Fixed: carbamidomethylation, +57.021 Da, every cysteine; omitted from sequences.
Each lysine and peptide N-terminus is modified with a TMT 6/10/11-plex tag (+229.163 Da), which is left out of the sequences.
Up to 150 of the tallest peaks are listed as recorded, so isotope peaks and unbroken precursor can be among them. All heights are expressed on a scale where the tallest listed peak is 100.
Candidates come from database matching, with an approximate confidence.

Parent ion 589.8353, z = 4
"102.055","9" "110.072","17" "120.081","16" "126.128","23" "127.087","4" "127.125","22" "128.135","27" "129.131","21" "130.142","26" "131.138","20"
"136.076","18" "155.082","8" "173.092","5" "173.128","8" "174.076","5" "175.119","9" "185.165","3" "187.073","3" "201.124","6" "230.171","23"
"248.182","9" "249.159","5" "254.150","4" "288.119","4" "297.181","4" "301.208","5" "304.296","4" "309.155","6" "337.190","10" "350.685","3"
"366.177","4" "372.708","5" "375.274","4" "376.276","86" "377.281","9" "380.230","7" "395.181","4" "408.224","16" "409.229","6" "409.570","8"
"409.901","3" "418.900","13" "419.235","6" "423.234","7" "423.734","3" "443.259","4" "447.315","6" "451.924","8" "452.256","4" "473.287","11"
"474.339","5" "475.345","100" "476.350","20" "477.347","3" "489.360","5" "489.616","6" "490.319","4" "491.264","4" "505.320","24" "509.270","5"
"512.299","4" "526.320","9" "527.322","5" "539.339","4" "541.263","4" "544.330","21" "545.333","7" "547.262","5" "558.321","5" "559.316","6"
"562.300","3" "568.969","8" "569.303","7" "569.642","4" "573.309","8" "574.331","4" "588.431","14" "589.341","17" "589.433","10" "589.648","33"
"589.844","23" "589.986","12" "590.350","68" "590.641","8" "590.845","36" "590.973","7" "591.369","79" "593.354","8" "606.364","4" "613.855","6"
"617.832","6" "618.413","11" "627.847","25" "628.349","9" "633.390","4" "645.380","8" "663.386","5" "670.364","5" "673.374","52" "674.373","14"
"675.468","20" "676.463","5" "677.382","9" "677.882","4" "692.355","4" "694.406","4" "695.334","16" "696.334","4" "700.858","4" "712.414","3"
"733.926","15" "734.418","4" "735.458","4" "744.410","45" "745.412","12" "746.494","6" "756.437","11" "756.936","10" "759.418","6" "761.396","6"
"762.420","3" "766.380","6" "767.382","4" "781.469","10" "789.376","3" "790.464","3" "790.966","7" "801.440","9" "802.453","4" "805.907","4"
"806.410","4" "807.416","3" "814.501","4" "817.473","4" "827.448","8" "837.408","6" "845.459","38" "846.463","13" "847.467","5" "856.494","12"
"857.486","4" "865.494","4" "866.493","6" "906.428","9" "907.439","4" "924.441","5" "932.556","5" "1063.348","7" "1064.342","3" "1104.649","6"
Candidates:
1. ATAAEATPGPGVTADAASIVK - 99%
Modified residues: only the fixed ones; Monoisotopic mass: 2355.3051 Da; Precursor mass error: +2.9 ppm; Bonds covered: 11 of 20; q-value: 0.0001; Protein's organism: Rattus norvegicus
Ions assigned:
102.06	immonium E
126.13	reporter ion
127.09	internal PG-28
127.13	reporter ion
128.14	reporter ion
129.13	reporter ion
130.14	reporter ion
131.14	reporter ion
155.08	internal PG
173.09	internal TA
173.13	internal VT-28
187.07	internal AD
201.12	internal VT
230.17	whole tag
254.15	internal PGV
288.12	internal TAD
301.21	b1
309.16	internal PGPG
376.28	y1
377.28	y1 isotope
408.22	internal PGPGV
409.23	internal PGPGV isotope
475.35	y2
476.35	y2 isotope
509.27	internal PGPGVT
526.32	b4-18
527.32	b4-18 isotope
541.26	internal PGVTAD
544.33	b4
545.33	b4 isotope
593.35	y10-18^2
645.38	a5
673.37	b5
674.37	b5 isotope
675.47	y4
744.41	b6
745.41	b6 isotope
746.49	y5
756.44	y14^2
756.94	y14^2 isotope
827.45	b7-18
845.46	b7
846.46	b7 isotope
847.47	b7 2nd isotope
932.56	y7
1104.65	y9

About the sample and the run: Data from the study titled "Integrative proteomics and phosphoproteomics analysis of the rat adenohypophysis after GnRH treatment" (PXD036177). The sample under study is from Rattus norvegicus. Sample details: material: adenohypophysis; multiplexed conditions: negative control and GnRH (gonadorelin) treated. Peptides were produced with trypsin as the protease. Spectra were acquired by HCD fragmentation; the instrument was Q Exactive HF.